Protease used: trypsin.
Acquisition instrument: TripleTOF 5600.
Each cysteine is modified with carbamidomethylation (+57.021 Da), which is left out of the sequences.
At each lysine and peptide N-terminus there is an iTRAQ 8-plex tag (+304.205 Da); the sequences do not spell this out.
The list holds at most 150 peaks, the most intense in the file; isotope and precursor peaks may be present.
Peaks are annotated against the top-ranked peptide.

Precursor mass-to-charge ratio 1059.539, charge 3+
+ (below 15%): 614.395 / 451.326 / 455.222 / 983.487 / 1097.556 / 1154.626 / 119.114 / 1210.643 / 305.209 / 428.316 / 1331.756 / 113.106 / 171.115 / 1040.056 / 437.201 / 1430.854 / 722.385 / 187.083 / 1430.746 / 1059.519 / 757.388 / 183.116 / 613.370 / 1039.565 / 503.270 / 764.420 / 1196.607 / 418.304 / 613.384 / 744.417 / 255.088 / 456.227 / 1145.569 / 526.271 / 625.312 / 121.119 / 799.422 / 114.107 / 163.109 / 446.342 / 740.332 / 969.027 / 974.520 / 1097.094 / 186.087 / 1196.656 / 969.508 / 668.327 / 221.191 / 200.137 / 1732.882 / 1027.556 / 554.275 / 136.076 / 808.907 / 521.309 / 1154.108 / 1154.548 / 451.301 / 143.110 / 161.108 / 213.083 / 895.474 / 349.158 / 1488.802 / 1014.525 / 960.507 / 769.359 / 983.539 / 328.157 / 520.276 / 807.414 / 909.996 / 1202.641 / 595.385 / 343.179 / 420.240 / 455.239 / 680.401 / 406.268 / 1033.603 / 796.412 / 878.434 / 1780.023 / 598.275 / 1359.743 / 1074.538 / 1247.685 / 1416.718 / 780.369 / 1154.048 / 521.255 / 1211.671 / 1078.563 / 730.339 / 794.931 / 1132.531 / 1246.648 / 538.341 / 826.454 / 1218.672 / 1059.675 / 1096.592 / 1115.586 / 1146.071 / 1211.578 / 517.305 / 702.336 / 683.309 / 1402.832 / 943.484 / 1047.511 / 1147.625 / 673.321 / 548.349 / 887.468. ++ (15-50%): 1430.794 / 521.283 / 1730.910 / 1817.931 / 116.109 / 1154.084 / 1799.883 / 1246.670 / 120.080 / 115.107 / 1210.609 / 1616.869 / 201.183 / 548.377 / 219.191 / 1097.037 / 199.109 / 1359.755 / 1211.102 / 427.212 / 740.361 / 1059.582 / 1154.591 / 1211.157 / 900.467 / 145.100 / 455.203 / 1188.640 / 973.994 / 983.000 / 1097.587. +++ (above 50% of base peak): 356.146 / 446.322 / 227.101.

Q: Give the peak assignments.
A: 757.388 is y7; 406.268 is b1 +T; 521.283 is b2 +D; 764.420 is b4 +SR; 1246.670 is b9; 1359.755 is b10 +L; 1430.794 is b11 +A; 744.417 is b12^2+ +G; 1616.869 is b13 +E; 1730.910 is b14 +N; 1817.931 is b15 +S; 983.000 is b16^2+ +F; 1039.565 is b17^2+ +I; 1097.037 is b18^2+ +D; 1154.084 is b19^2+ +N; 1210.609 is b20^2+ +L; 186.087 is y2-H2O; 740.332 is y7-NH3; 503.270 is b2-H2O; 1115.586 is b8-NH3; 1799.883 is b15-H2O; 900.467 is b15-H2O^2+; 973.994 is b16-H2O^2+; 1145.569 is b19-NH3^2+; 1218.672 is a9; 1331.756 is a10; 356.146 is internal PEE; 113.106 is reporter ion; 114.107 is reporter ion; 115.107 is reporter ion; 116.109 is reporter ion; 119.114 is reporter ion; 121.119 is reporter ion; 1146.071 is b19-NH3^2+ 13C; 1154.591 is b19^2+ 13C; 1211.102 is b20^2+ 13C

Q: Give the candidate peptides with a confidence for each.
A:
- TDSRPSIANLAGENSFIDNLPEEVVAN [firm, 99%]